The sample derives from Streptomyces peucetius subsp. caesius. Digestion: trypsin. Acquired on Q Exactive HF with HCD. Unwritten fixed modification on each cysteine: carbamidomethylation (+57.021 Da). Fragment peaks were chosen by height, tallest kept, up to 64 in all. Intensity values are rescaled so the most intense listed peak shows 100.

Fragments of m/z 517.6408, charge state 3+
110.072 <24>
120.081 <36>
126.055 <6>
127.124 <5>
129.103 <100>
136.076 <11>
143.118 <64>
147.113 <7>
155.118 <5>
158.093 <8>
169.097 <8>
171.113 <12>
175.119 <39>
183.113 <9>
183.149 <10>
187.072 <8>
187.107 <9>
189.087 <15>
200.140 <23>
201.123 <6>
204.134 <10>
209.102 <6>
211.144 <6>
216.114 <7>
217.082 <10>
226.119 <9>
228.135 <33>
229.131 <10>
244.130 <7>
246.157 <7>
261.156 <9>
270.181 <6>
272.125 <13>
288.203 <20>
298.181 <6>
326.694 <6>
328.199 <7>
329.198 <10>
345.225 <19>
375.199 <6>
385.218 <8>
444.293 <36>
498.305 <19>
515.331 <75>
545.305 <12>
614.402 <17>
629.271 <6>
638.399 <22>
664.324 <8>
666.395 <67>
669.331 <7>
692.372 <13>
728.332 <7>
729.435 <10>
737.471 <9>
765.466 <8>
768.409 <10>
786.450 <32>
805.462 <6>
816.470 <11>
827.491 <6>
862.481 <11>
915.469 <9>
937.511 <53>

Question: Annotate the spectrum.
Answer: 175.119 y1 | 246.157 y2 | 345.225 y3 | 444.293 y4 | 515.331 y5 | 614.402 y6 | 786.450 y8 | 385.218 b3 | 498.305 b4 | 298.181 b5^2 | 666.395 b6 | 765.466 b7 | 937.511 b9 | 158.093 y1-NH3 | 229.131 y2-NH3 | 328.199 y3-NH3 | 805.462 b8-NH3 | 545.305 b11-H2O^2 | 638.399 a6 | 737.471 a7 | 143.118 internal AV-CO | 169.097 internal PA | 171.113 internal AV | 183.149 internal LP-CO | 211.144 internal LP | 228.135 internal AVG | 270.181 internal VAV | 272.125 internal VGD

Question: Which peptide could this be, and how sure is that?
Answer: LRDLPAVGDVAVVAR
Certainty: 99%
Lower-ranked matches: nothing close

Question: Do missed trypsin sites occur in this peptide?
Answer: The count is 1, after R2.

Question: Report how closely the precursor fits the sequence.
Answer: +4.2 ppm, based on a calculated m/z of 517.6386.